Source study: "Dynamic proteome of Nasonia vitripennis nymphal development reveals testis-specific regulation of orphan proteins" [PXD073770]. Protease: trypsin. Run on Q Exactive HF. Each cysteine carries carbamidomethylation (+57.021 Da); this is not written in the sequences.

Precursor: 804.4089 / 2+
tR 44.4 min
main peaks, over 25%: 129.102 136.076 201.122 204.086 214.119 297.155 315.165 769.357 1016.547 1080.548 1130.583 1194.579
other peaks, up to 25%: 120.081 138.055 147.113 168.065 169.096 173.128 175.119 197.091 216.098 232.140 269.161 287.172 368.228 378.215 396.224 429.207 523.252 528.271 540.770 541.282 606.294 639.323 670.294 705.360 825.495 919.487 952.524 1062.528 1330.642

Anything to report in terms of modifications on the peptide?
Yes: oxidation on M10 and oxidation on M13.

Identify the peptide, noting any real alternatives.
VNTVNPTLVM[+15.9949]TAM[+15.9949]GK
Reliability: high

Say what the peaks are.
y1-H2O: 129.102
y1: 147.113
int(TV-CO): 173.128
b2-NH3: 197.091
int(TV): 201.122
b2: 214.119
int(NT): 216.098
a3: 287.172
b3-H2O: 297.155
b3: 315.165
b4-H2O: 396.224
int(NTVN): 429.207
y5: 523.252
b5: 528.271
y10++: 540.770
y6-CH4SO: 606.294
y6: 670.294
y7-CH4SO: 705.360
y7: 769.357
y9-CH4SO: 919.487
y10-CH4SO: 1016.547
y10-H2O: 1062.528
y10: 1080.548
y11-CH4SO: 1130.583
y11: 1194.579

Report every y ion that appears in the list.
y1, y5, y6, y7, y10 and y11.

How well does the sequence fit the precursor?
The computed m/z is 804.4102; the error is therefore -1.6 ppm.

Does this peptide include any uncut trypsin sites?
No missed sites.